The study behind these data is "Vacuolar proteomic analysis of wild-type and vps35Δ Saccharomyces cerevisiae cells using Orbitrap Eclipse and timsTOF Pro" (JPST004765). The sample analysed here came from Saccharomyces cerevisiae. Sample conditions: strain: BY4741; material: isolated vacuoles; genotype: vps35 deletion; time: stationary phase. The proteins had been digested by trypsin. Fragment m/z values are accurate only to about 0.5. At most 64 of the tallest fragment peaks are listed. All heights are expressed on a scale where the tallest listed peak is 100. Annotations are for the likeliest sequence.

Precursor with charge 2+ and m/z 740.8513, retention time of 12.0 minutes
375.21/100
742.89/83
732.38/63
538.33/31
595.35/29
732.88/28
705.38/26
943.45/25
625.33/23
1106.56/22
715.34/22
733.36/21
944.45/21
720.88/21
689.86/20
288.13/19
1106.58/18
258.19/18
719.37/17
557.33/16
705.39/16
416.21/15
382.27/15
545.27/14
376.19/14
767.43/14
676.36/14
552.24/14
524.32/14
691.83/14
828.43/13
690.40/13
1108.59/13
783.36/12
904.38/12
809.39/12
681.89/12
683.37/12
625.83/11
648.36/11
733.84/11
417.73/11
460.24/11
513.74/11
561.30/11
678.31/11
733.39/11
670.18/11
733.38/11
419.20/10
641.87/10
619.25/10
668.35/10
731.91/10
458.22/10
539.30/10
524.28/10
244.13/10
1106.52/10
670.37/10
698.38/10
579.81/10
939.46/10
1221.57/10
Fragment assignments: y4 = 538.33 | y9 = 1106.58 | y10 = 1221.57 | b6 = 715.34 | b7 = 828.43 | b8 = 943.45 | y2-18 = 258.19 | b6-17 = 698.38 | y3 or b3 = 375.21 | parent-18^2 = 731.91 | y4 iso1 = 539.30
Interpretation: KMDPNEIDYVEK, confident
Modified residues: none
Bonds covered: 5 of 11
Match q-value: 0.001
Protein match: Transcription initiation factor TFIID subunit 7 (TAF7, Q05021)
Species: Saccharomyces cerevisiae
Measured neutral mass: 1479.688 Da
Order not fixed by the main ion series: K1-M2, P4-E6, Y9-K12